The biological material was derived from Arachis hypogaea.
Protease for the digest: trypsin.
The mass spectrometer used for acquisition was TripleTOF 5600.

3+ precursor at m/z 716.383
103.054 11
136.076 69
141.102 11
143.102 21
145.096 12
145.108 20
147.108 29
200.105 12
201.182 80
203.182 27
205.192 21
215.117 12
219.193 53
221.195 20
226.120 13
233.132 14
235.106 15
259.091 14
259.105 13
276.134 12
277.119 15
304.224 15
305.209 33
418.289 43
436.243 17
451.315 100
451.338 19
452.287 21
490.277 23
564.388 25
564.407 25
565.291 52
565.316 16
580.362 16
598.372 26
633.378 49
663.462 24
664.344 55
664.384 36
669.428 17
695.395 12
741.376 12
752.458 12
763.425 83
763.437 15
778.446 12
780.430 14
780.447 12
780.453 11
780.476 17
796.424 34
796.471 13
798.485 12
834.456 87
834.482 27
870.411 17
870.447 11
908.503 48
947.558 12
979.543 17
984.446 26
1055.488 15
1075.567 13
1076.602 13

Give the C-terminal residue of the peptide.
Lysine [K].

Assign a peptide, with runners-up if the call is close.
[iTRAQ8plex]-MEVVAIAGYITDEK[iTRAQ8plex]
Chance of being right: 0.90

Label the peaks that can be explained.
{"136.076": "imm Y", "451.315": "y1+", "565.291": "b2+", "565.316": "y7++", "580.362": "y2+", "695.395": "y3+", "763.437": "b4+", "796.424": "y4+", "834.482": "b5+", "947.558": "b6+"}

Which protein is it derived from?
Lon protease homolog, mitochondrial (Ahy_B09g096340, A0A444XK44), residues 605 to 618 (not unique: other genes encoding it, 1).

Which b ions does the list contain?
b2, b4, b5 and b6.

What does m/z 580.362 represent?
Ion: y2+. m/z: 580.362. Corresponds to the last 2 residues (EK), charge 1+.

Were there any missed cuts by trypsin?
None.